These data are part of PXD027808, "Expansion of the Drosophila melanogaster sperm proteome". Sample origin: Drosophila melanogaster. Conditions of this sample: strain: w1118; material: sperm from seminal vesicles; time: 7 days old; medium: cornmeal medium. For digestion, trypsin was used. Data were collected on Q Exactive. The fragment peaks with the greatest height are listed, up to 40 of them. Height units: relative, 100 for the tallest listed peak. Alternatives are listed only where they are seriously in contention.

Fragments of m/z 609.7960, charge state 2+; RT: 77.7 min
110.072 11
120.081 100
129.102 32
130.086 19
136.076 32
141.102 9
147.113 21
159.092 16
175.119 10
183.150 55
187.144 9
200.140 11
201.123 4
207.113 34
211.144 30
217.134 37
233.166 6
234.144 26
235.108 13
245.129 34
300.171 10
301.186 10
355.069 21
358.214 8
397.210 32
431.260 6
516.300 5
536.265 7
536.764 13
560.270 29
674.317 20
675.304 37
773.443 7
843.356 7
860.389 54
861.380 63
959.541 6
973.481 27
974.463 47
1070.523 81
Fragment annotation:
mz,ion
120.081,imm(F)
861.380,y6+
183.150,int PL-CO
974.463,y7+
675.304,y5+
217.134,a2+
245.129,b2+
129.102,y1-H2O+
397.210,y3+
136.076,imm(Y)
211.144,int PL
560.270,y4+
234.144,y2+
147.113,y1+
130.086,y1-NH3+
159.092,imm(W)
300.171,int LW
358.214,b3+
536.265,y8++
843.356,y6-H2O+
Best hit: FPLWN[+0.9840]YYSK
Posterior probability: 0.95
Also possible: none found
Modified residues: deamidation on N5 | Molecular formula: C62H79N11O15 | Precursor error: +1.4 ppm | Explained intensity: 64% | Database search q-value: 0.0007 | Protein: Cytosol aminopeptidase (S-Lap2, Q9VSM7) | Location: 458-466 | Protein's organism: Drosophila melanogaster | Measured neutral mass: 1217.577 Da